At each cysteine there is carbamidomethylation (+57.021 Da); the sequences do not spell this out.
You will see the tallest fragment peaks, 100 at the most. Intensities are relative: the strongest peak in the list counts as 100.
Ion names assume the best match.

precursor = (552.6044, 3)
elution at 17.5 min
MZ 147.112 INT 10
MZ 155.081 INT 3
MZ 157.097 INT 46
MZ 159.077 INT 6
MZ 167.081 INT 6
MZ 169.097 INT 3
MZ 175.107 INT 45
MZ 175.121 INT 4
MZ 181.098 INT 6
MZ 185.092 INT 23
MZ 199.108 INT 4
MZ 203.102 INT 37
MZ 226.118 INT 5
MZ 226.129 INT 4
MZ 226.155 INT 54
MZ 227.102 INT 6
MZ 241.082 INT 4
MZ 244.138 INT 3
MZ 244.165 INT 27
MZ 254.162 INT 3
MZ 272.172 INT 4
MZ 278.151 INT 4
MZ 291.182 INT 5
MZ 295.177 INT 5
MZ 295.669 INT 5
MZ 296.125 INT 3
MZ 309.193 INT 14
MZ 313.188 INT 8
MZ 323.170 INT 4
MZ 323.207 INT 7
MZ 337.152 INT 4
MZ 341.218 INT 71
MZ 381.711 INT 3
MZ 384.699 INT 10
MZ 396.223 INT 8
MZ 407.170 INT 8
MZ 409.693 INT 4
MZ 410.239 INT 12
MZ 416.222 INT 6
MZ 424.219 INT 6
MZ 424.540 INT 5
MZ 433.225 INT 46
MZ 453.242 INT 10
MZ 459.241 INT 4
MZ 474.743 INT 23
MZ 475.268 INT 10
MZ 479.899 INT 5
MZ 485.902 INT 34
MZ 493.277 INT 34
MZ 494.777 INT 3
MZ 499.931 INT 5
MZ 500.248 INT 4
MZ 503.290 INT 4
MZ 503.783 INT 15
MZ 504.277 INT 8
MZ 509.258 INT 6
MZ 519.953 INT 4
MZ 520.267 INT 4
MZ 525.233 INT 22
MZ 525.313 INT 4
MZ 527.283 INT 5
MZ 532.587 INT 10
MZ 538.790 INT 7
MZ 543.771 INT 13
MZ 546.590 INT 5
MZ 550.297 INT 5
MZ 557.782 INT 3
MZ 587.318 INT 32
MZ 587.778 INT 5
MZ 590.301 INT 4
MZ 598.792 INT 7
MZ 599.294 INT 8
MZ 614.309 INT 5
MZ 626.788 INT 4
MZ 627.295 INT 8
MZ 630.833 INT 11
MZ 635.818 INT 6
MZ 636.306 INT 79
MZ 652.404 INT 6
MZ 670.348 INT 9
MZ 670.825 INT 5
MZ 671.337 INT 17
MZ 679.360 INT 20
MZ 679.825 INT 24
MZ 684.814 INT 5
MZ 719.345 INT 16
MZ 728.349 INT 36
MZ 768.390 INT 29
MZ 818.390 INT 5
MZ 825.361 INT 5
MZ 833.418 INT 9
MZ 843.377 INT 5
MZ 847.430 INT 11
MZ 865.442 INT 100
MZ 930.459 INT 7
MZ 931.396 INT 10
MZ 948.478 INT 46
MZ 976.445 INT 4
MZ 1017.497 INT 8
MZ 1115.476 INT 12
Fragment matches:
147.112: y1 +K
719.345: y6
847.430: y7 +K
424.219: y7++
948.478: y8 +T
474.743: y8++
930.459: y8-H2O
546.590: prec-H2O+++
Likeliest peptide: DLRYCTKHYNTGK
Reliability: 0.90
Runners-up: none
Modifications: only the fixed ones | Elemental formula: C71H110N22O22S | Theoretical neutral mass: 1654.7886 Da | Intensity explained: 9% | Bonds covered: 4 of 12 | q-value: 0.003

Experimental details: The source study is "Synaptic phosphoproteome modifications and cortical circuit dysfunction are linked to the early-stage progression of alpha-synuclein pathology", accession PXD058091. This one is from Mus musculus. The sample: strain: C57; material: sensorimotor cortex homogenate; treatment: monomeric alpha-synuclein (control); time: 3 months post-injection; extract: phosphopeptide enrichment (PolyMAC). The digestion used trypsin. The mass spectrometer used was Orbitrap Fusion Lumos, with HCD as the fragmentation method.